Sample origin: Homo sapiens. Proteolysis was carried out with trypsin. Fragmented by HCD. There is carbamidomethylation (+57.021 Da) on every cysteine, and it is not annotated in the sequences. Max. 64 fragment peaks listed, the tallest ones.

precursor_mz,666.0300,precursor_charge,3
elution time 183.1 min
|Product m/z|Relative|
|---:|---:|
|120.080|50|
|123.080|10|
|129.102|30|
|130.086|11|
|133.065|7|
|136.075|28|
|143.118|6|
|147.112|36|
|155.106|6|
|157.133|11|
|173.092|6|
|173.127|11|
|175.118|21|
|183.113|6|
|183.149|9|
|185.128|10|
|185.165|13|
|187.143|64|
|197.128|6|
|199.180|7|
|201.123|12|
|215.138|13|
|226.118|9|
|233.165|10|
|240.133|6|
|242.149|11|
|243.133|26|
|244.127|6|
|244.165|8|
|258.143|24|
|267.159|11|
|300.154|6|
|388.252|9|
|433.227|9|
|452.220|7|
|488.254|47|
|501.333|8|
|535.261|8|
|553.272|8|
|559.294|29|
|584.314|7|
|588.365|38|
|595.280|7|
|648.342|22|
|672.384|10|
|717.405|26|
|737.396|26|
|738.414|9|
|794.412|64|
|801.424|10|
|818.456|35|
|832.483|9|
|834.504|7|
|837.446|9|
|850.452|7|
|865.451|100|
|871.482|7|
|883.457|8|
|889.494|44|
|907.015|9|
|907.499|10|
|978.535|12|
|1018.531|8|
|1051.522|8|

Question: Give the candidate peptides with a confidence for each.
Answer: [+43.0058]-SALHTIAGALEATESLLQK (probable)

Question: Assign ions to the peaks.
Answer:
- 129.102: y1-H2O+
- 130.086: y1-NH3+
- 147.112: y1+
- 157.133: internal AL-CO
- 173.092: internal AT
- 173.127: internal SL-CO
- 183.113: internal SL-H2O
- 185.128: internal AL
- 187.143: internal TI-CO
- 197.128: internal TI-H2O
- 201.123: internal SL
- 215.138: internal TI
- 242.149: internal LQ
- 243.133: internal LE
- 258.143: y2-NH3+
- 388.252: y3+
- 433.227: b9++
- 452.220: b4+
- 501.333: y4+
- 535.261: b5-H2O+
- 553.272: b5+
- 588.365: y5+
- 648.342: b6-H2O+
- 717.405: y6+
- 737.396: b7+
- 794.412: b8+
- 801.424: y7-NH3+
- 818.456: y7+
- 837.446: a9+
- 865.451: b9+
- 871.482: y8-H2O+
- 889.494: y8+
- 978.535: b10+
- 1018.531: y9+

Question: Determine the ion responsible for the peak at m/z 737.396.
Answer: Ion b7+ is the peak at m/z 737.396: the first 7 residues (SALHTIA), charge 1+.

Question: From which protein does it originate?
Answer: FIGNL1-interacting regulator of recombination and mitosis (FIRRM, Q9NSG2), residues 806 to 824.